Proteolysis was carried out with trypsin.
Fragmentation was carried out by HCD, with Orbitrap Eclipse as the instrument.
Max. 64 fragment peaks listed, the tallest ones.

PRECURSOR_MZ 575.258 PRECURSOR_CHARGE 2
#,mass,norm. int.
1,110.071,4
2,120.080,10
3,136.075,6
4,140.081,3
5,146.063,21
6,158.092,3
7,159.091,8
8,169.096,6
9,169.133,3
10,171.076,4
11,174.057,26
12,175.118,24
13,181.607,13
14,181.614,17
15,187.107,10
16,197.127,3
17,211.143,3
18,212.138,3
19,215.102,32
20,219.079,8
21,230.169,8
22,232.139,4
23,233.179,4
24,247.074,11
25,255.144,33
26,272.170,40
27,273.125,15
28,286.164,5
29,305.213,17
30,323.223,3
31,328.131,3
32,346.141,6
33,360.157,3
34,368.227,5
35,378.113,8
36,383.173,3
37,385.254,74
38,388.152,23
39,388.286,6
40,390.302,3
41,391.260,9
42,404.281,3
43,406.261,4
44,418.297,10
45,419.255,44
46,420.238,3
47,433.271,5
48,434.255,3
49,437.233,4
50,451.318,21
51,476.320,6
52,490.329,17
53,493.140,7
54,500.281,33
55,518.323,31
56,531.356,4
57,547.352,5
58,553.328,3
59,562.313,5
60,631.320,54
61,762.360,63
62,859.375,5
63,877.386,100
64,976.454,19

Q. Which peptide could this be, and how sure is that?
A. [+42.0106]-MVDMMDLPR (confidence 0.99)

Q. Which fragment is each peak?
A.
ion	m/z
y1	175.118
y2	272.170
y3	385.254
y4	500.281
y5	631.320
y6	762.360
y7	877.386
y8	976.454
b1	174.057
b2	273.125
b3	388.152
y1-NH3	158.092
y2-NH3	255.144
y3-NH3	368.227
y7-H2O	859.375
a1	146.063
a3	360.157
internal VD-CO	187.107
internal LP	211.143
internal VD	215.102
internal DM-CO	219.079
internal DM	247.074
internal VDM	346.141
internal DMM	378.113
internal DMMD	493.140

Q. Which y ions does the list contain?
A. y1, y2, y3, y4, y5, y6, y7 and y8.

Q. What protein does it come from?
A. Replication protein A 14 kDa subunit (RPA3, P35244), residues 1 to 9.

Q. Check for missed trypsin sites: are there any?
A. Missed cleavages: none.